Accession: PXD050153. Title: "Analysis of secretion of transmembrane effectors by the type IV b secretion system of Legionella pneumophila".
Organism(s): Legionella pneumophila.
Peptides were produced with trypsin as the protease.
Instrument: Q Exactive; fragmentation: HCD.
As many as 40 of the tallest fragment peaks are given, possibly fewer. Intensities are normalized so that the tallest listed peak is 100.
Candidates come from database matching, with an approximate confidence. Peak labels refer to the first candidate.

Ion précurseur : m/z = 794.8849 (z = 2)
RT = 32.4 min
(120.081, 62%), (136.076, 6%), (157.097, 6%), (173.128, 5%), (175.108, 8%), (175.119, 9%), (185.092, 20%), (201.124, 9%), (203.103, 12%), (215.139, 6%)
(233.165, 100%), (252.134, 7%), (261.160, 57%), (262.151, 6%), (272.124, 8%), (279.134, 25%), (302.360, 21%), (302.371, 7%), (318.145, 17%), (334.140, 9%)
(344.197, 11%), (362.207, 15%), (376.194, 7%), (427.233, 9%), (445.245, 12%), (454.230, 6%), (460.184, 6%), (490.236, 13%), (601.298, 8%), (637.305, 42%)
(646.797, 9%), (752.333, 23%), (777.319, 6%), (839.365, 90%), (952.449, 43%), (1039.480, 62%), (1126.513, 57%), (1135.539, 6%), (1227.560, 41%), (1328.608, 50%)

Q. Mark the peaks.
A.
- 175.12: y1
- 262.15: y2
- 376.19: y3
- 490.24: y4
- 637.31: y5
- 752.33: y6
- 839.37: y7
- 1039.48: y9
- 1126.51: y10
- 1227.56: y11
- 1328.61: y12
- 261.16: b2
- 362.21: b3
- 344.20: b3-H2O
- 445.25: b4-H2O
- 233.17: a2
- 173.13: internal SL-CO
- 175.11: internal TT-CO
- 185.09: internal TT-H2O
- 201.12: internal SL
- 203.10: internal TT
- 215.14: internal LT
- 120.08: Imm-F

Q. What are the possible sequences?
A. FLTTSSLSDFNNSR - 99%